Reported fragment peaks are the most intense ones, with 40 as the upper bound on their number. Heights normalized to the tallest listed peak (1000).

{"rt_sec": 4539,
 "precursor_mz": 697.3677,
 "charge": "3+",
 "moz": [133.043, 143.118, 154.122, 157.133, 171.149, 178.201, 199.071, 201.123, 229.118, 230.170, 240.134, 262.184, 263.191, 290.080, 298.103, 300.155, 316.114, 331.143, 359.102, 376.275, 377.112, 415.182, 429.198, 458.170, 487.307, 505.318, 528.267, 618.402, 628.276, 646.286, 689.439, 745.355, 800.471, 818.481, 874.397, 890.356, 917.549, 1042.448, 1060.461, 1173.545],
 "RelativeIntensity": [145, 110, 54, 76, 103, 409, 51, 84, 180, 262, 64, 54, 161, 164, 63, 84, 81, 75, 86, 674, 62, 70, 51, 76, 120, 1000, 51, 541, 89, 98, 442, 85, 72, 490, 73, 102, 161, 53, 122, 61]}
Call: GLC[+57.0215]ESVVEADLVEALEK[+229.1629]
Confidence in the match: confident
Elemental formula: C87[13C]4H153N20[15N]O32S
Theoretical neutral mass: 2089.0816 Da
Precursor error: -0.1 ppm
Matched intensity: 82%
Species: Mus musculus
Neutral mass: 2089.081 Da
Residues whose order the peaks leave open: G1-C3, E4-V6, A9-D10
Peak assignments:
immonium C(cam): 133.04
a2: 143.12
int. VE-CO: 201.12
int. VE: 229.12
whole tag: 230.17
int. C[+57.0215]E: 290.08
int. EAD-H2O: 298.10
int. VEA: 300.16
int. EAD: 316.11
b3: 331.14
int. C[+57.0215]ES-H2O: 359.10
y1: 376.28
int. C[+57.0215]ES: 377.11
int. VEAD: 415.18
int. EADL: 429.20
y2-H2O: 487.31
y2: 505.32
y3: 618.40
b6-H2O: 628.28
b6: 646.29
y4: 689.44
b7: 745.36
y5-H2O: 800.47
y5: 818.48
b8: 874.40
y6: 917.55
b10-H2O: 1042.45
b10: 1060.46
b11: 1173.55

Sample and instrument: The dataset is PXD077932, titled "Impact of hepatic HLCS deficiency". Taxonomy: Mus musculus. enzyme=trypsin. Instrument and fragmentation method: Orbitrap Fusion Lumos, HCD.